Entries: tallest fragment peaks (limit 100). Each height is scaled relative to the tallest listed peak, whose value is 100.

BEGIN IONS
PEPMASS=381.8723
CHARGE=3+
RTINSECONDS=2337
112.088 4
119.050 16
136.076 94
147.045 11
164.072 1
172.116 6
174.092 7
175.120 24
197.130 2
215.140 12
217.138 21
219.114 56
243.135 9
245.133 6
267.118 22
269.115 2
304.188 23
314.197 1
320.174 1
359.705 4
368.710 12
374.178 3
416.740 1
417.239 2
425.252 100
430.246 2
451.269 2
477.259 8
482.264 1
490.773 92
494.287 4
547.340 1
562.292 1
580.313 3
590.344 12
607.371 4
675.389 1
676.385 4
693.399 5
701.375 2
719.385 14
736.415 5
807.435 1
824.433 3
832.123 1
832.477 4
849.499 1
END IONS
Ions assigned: immonium R-NH3 = 112.088 | immonium Y = 136.076 | y1 = 175.120 | internal LE-CO = 215.140 | internal ML-CO = 217.138 | internal LE = 243.135 | internal ML = 245.133 | a2 = 267.118 | y4 2+ = 304.188 | y2-NH3 = 314.197 | internal YR = 320.174 | y5-H2O 2+ = 359.705 | y5 2+ = 368.710 | internal MLE = 374.178 | y6-NH3 2+ = 416.740 | y6 2+ = 425.252 | y3-NH3 = 477.259 | y7-NH3 2+ = 482.264 | y7 2+ = 490.773 | y3 = 494.287 | y4-NH3 = 590.344 | y4 = 607.371 | y5-NH3 = 719.385 | y5 = 736.415 | y6-NH3 = 832.477 | y6 = 849.499
Suggested sequence: YMLELYRR, near certain, 99%
Mods: none
Calculated mass: 1142.5906 Da
Mass error: +3.9 ppm
Backbone bonds with an ion: 6 of 7
Observed mass: 1142.595 Da

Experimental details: Taxon: Homo sapiens. The protease here was trypsin. Fragmentation used: HCD.